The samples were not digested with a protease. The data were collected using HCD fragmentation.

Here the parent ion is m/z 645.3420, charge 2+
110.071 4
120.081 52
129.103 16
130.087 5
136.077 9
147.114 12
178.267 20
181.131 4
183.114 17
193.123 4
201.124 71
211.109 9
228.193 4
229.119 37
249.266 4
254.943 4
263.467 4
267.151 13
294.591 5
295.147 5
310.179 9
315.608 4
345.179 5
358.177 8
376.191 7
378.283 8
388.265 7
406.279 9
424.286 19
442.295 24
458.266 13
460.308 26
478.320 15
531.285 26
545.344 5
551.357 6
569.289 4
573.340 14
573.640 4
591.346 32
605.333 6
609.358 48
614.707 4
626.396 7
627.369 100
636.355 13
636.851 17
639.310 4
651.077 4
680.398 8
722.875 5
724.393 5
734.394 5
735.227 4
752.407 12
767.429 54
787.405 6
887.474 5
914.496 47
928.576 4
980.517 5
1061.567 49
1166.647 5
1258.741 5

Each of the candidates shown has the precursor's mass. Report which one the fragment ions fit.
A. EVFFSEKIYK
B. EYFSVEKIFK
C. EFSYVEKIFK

A fits best. Totals of matched b and y ions: 11 for A, 1 for B and 1 for C.

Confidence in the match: 99%
Fragment assignments:
immonium F	120.081
y1-H2O	129.103
y1-NH3	130.087
immonium Y	136.077
y1	147.114
a2	201.124
b2-H2O	211.109
b2	229.119
internal FF-CO	267.151
internal FF	295.147
y2	310.179
internal SEK	345.179
b3-H2O	358.177
b3	376.191
y8++	531.285
y4	551.357
y5	680.398
y6	767.429
y7	914.496
b8	980.517
y8	1061.567